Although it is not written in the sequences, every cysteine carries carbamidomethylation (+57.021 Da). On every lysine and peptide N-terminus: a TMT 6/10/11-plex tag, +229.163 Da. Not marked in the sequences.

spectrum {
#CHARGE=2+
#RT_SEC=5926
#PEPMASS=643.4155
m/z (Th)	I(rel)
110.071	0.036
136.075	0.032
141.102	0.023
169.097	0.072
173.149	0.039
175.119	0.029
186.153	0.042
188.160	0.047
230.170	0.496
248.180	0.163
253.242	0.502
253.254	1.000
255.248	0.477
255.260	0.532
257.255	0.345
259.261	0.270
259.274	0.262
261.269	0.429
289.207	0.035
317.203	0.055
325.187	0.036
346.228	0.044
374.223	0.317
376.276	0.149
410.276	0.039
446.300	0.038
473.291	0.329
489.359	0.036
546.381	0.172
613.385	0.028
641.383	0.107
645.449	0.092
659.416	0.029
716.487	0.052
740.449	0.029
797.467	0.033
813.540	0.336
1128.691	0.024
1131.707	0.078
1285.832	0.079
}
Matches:
1) SGVPAVGLK: confident
Chemical formula: C53[13C]8H106N12[15N]2O15
Theoretical neutral mass: 1284.8171 Da
Cleavages seen: 8 of 8
Source protein: Coatomer subunit alpha (MGAL_10B085042, A0A8B6EAM9)
Organism: Mytilus galloprovincialis
Precursor neutral mass: 1284.816 Da
Ions assigned:
230.170: whole tag
813.540: y6+
473.291: b3+
374.223: b2+
546.381: y3+
376.276: y1+
641.383: b5+
645.449: y4+
317.203: b1+
716.487: y5+
346.228: a2+
489.359: y2+
325.187: internal GVPA
289.207: a1+
797.467: b7+
740.449: b6+
613.385: a5+

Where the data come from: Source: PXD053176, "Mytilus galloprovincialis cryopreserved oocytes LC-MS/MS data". Biological source: Mytilus galloprovincialis. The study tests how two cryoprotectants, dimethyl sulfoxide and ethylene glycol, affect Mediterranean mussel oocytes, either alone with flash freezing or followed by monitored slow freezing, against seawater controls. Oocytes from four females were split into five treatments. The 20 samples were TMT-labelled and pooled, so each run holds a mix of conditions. enzyme=trypsin. These spectra were measured on LTQ Orbitrap Elite.